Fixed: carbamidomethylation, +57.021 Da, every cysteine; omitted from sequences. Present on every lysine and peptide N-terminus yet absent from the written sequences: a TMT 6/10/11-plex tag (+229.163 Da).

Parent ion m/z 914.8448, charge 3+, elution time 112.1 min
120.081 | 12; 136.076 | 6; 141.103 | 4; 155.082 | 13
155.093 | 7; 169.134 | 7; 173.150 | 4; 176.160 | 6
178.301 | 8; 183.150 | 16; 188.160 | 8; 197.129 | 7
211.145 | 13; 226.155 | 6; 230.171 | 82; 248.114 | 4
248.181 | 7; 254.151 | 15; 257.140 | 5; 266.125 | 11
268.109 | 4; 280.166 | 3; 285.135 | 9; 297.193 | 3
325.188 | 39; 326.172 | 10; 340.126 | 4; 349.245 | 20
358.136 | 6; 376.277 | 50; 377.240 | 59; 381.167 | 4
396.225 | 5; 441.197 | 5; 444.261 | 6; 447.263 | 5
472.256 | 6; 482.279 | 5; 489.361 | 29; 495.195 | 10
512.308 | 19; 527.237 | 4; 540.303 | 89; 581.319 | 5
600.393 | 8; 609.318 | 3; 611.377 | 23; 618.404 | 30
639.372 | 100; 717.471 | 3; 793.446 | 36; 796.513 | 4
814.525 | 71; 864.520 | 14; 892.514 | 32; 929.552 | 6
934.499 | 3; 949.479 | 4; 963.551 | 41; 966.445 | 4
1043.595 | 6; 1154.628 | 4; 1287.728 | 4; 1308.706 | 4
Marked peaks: 376.277 [y1+ +K], 489.361 [y2+ +I], 618.404 [y3+ +E], 717.471 [y4+ +V], 814.525 [y5+ +P], 929.552 [y6+ +D], 1043.595 [y7+ +N], 1308.706 [y9+ +HQ], 377.240 [b1+ +F], 540.303 [b2+ +Y], 639.372 [b3+ +V], 793.446 [b5+ +PG], 892.514 [b6+ +V], 963.551 [b7+ +A], 1287.728 [b10+ +PIN], 600.393 [y3-H2O+], 796.513 [y5-H2O+], 1154.628 [y8-NH3+], 349.245 [a1+], 512.308 [a2+], 611.377 [a3+], 864.520 [a6+], 155.082 [int. PG], 169.134 [int. VP-CO], 183.150 [int. PI-CO], 197.129 [int. VP], 211.145 [int. PI], 254.151 [int. VPG], 257.140 [int. FH-CO], 266.125 [int. HQ], 285.135 [int. FH], 325.188 [int. PIN], 326.172 [int. PVE], 358.136 [int. QND], 396.225 [int. APIN], 441.197 [int. DPVE], 472.256 [int. PINF], 495.195 [int. HQND], 527.237 [int. NFHQ], 609.318 [int. PINFH], 120.081 [immonium F], 136.076 [immonium Y], 230.171 [intact tag]
Call: FYVPGVAPINFHQNDPVEIK
Confidence: 99%
Mods: only the fixed ones
Theoretical neutral mass: 2741.4947 Da
Cleavages seen: 15 of 19
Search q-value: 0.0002
Source protein: Transmembrane 9 superfamily member 4 (Tm9sf4, Q8BH24)
Protein's organism: Mus musculus
Measured neutral mass: 2741.513 Da
Termini: one end was not made by the enzyme

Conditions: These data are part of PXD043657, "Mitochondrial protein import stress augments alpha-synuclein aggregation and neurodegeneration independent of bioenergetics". The sample was taken from Mus musculus. Recorded for this sample: material: spinal cord, Triton X-100 insoluble fraction; extract: 0.5% Triton X-100 insoluble fraction. The sample was digested using trypsin. Note that the instrument was Orbitrap Fusion Lumos.